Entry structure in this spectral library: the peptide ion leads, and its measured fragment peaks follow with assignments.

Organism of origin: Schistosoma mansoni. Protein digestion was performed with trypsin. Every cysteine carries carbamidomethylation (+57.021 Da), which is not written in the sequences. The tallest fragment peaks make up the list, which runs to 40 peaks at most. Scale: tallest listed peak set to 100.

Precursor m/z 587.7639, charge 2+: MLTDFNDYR
84.044 -> 15
84.081 -> 11
86.097 -> 93 imm. L/I
101.071 -> 17
102.055 -> 7
104.053 -> 43 imm. M
110.072 -> 14
120.081 -> 39 imm. F
129.102 -> 15
136.076 -> 10 imm. Y
147.113 -> 6
158.092 -> 5 y1-NH3
172.115 -> 37
175.119 -> 24 y1
200.184 -> 9
212.103 -> 5
217.082 -> 5 internal-TD
217.137 -> 100 a2
227.176 -> 6
245.131 -> 17 b2
263.103 -> 6 internal-DF
288.203 -> 7
338.182 -> 85 y2
387.271 -> 10
397.353 -> 19
500.353 -> 13
567.254 -> 14 y4
599.425 -> 15
701.409 -> 8
714.320 -> 52 y5
728.469 -> 14
829.347 -> 29 y6
843.495 -> 35
886.366 -> 6
930.395 -> 100 y7
940.377 -> 6
946.505 -> 7
947.513 -> 18
1025.466 -> 10 y8-H2O
1043.479 -> 20 y8
Probability: 99%